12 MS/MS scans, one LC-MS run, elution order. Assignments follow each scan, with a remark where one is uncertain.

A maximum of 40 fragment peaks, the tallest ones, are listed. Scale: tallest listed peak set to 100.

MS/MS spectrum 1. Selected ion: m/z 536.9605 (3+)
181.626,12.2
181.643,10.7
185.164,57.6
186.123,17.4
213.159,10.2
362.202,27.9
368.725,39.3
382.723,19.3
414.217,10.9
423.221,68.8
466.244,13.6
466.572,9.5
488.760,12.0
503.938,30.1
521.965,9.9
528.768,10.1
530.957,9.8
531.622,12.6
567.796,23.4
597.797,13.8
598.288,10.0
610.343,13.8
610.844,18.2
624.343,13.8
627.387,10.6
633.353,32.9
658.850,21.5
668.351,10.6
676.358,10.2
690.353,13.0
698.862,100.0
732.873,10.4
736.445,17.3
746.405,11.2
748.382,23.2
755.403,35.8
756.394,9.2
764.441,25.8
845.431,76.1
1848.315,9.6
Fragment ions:
a2 185.164
b2 213.159
y3 362.202
b6++ 382.723
y8-H2O++ 414.217
y8++ 423.221
y12+++ 466.244
b8++ 488.760
y13+++ 503.938
prec-H2O+++ 530.957
b10++ 567.796
y11-NH3++ 597.797
b11++ 624.343
b5 627.387
y6 633.353
b12-H2O++ 658.850
y12-NH3++ 690.353
y12++ 698.862
a6 736.445
y13-H2O++ 746.405
y7 748.382
y13++ 755.403
b6 764.441
y8 845.431
Sequence: VLK(cam)QTHPDTGISQK
How sure: 0.70

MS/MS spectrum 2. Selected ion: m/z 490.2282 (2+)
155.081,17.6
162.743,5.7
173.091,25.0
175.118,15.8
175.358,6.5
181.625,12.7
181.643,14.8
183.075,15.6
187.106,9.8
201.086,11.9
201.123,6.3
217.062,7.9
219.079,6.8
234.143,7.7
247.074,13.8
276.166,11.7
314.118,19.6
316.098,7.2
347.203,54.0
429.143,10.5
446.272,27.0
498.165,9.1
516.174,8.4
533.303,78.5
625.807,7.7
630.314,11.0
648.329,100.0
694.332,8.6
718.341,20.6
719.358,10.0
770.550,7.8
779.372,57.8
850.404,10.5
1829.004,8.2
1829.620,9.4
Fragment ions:
a2 173.091
y1 175.118
b2-H2O 183.075
internal SV 187.106
b2 201.086
internal MD-CO 219.079
internal MD 247.074
y2 276.166
b3-H2O 314.118
y3 347.203
b4-H2O 429.143
y4 446.272
b5-H2O 516.174
y5 533.303
y6-H2O 630.314
y6 648.329
y7 779.372
y8 850.404
Sequence: EAMDSVATR
How sure: 0.99

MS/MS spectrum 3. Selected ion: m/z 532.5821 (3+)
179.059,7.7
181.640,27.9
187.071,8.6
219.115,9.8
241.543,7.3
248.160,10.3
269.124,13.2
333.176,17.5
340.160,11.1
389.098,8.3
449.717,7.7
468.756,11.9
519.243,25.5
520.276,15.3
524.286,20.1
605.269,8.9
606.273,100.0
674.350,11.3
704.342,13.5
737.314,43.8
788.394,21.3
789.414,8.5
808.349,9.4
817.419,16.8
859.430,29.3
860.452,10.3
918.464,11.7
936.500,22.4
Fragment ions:
internal GE 187.071
internal PGN 269.124
y3 333.176
internal PGNA 340.160
y5 519.243
b4 520.276
y6 606.273
b6 674.350
y7 737.314
b7 788.394
y8 808.349
b8 859.430
Sequence: KYVEPGNAMSGEGEK
How sure: 0.99

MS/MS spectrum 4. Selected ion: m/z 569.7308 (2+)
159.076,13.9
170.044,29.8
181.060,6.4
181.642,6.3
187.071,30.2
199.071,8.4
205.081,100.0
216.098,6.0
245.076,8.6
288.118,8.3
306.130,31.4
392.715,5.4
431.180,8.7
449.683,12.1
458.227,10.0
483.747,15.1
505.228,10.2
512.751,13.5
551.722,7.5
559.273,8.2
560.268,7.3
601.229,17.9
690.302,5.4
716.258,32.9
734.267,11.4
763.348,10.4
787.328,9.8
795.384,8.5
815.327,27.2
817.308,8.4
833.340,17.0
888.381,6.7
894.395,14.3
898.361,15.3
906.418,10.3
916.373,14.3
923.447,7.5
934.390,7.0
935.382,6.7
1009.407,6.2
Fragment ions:
internal TG 159.076
y2-H2O 187.071
y2 205.081
b2 245.076
y3-H2O 288.118
y3 306.130
internal DDVT 431.180
internal KDDV 458.227
b5-H2O 601.229
b6-H2O 716.258
b6 734.267
y7 763.348
b7-H2O 815.327
b7 833.340
y8 894.395
b8-H2O 916.373
b8 934.390
y9 1009.407
Sequence: EDMKDDVTGE
How sure: 0.99

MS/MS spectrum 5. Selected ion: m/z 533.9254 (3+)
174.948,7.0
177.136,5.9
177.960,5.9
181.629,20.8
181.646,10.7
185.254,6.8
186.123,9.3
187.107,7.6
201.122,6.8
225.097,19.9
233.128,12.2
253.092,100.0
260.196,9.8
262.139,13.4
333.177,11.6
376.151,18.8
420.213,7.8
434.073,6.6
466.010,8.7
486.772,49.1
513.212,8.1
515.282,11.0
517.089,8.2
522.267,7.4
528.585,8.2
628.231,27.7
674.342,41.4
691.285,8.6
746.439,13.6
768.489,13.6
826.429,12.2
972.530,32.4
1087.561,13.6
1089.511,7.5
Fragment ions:
internal SV 187.107
a2 225.097
b2 253.092
y2 260.196
internal PYD 376.151
y8++ 486.772
b4 513.212
b5 628.231
y11++ 674.342
y6 746.439
y8 972.530
y9 1087.561
Sequence: DHPYDPEK(cam)DSVLK
How sure: 0.35

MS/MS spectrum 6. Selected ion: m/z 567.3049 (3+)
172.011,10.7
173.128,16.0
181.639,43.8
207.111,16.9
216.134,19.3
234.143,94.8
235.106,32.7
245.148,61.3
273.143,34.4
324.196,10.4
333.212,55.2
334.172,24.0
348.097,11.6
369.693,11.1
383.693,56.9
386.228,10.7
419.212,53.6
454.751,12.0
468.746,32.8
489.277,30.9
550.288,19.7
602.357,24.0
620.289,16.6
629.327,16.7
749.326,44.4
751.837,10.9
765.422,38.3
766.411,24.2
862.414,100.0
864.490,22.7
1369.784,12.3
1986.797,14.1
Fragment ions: none
Sequence: no confident match

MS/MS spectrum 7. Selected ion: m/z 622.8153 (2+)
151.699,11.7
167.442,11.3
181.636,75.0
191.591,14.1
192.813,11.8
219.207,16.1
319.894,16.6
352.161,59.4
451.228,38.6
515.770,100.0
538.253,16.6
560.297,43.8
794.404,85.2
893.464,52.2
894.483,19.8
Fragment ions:
b3 352.161
b4 451.228
y10++ 515.770
b5 538.253
y6 560.297
y8 794.404
y9 893.464
Sequence: DVHVSFPSTAGK
How sure: 0.90

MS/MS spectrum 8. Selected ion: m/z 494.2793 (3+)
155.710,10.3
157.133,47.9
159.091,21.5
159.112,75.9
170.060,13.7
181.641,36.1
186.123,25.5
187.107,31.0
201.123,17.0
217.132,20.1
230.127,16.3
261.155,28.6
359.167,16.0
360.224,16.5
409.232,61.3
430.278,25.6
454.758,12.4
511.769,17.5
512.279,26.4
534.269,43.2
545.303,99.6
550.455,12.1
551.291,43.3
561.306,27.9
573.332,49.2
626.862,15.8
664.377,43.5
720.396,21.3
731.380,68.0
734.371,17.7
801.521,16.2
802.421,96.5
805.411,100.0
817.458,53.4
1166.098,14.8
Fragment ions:
a2 201.123
y2 261.155
y3 360.224
y7++ 409.232
b7++ 454.758
b8++ 511.769
b4-NH3 534.269
b4 551.291
b9++ 561.306
y5 573.332
y10++ 626.862
b5 664.377
y6 720.396
y7 817.458
Sequence: DIK(cam)HLPFNVVNK
How sure: 0.70

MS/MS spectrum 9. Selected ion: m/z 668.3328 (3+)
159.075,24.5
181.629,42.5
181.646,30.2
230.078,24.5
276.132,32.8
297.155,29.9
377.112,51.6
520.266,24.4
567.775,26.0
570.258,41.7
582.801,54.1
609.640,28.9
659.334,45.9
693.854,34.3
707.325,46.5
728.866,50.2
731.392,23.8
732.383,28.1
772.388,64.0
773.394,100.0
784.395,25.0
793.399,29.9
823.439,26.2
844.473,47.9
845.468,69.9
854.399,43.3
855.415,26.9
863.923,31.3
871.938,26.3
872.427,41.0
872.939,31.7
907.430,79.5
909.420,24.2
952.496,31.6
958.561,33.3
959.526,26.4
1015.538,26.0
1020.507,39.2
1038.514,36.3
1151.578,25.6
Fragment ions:
b2 159.075
y5 570.258
y6 707.325
y13++ 728.866
y14-NH3++ 784.395
b16-H2O++ 793.399
y7 854.399
y16++ 871.938
y9-H2O 1020.507
y9 1038.514
y10 1151.578
Sequence: GTTGTQASFLALFHGNHDK via the M+1 peak
How sure: 0.90

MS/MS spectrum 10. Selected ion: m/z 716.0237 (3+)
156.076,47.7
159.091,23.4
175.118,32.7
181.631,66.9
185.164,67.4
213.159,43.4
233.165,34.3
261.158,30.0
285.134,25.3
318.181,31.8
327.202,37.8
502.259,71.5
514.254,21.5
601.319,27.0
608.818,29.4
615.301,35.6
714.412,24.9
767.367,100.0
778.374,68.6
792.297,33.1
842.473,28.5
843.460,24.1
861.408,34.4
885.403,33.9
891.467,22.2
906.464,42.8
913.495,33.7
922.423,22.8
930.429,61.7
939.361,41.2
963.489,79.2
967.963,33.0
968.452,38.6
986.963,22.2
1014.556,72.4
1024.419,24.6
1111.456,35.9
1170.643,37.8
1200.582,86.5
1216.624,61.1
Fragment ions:
W immonium 159.091
y11++ 608.818
b8 767.367
y7 906.464
b9 930.429
y8 963.489
y11 1216.624
Sequence: HSVSAGLDYPGVGPELAYWK
How sure: 0.90

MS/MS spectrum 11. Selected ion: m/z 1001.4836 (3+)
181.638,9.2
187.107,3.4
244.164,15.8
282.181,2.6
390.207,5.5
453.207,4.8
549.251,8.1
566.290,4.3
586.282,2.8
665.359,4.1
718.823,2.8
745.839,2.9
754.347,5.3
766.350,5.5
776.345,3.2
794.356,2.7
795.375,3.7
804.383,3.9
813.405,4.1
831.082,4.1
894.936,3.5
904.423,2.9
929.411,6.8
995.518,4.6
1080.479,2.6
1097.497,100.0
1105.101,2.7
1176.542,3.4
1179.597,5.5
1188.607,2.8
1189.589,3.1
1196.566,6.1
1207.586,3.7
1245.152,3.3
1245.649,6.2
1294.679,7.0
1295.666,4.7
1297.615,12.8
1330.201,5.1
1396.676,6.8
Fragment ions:
y3 390.207
y9++ 549.251
b13++ 718.823
b14-NH3++ 745.839
b14++ 754.347
y6 766.350
b7-H2O 776.345
b7 794.356
b15-NH3++ 795.375
b17-H2O++ 894.936
y7 929.411
y9-NH3 1080.479
y9 1097.497
b11-H2O 1189.589
y10 1196.566
b11 1207.586
y11 1297.615
y12 1396.676
Sequence: ETAESYLGAK(cm)VNDAVVTVPAYFNDSQR
How sure: 0.35

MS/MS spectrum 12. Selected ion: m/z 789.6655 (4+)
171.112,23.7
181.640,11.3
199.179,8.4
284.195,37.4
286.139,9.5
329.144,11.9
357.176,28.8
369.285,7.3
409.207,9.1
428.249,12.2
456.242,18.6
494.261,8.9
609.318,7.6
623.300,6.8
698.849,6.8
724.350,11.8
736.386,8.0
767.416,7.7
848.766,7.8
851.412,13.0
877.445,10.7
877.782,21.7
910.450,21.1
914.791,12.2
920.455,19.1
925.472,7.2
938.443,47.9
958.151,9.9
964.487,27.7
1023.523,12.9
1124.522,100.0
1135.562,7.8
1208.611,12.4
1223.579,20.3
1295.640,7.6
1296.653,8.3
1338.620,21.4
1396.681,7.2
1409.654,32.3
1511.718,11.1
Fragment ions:
b2 171.112
b3 284.195
y3 409.207
internal QIK(cm) 428.249
y5 609.318
y12++ 698.849
y6 724.350
y23+++ 877.445
y23+++ iso1 877.782
y7 910.450
y24+++ 920.455
y25+++ 958.151
y8 1023.523
y10 1208.611
y11 1295.640
y11 iso1 1296.653
y12 1396.681
y13 1511.718
Sequence: LGLLESLDLAHQQILDTSGQIK(cm)DTVFDK
How sure: 0.40

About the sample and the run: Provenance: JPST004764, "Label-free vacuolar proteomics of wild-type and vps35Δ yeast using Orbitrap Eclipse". Sample: Saccharomyces cerevisiae. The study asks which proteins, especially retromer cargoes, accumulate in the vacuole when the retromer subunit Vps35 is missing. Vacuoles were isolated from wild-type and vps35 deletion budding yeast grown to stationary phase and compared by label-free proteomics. Recorded for this sample: strain: BY4741; material: isolated vacuoles; genotype: vps35 deletion; time: stationary phase. Proteins were subjected to digestion with trypsin. Which instrument and fragmentation? Orbitrap Eclipse and HCD.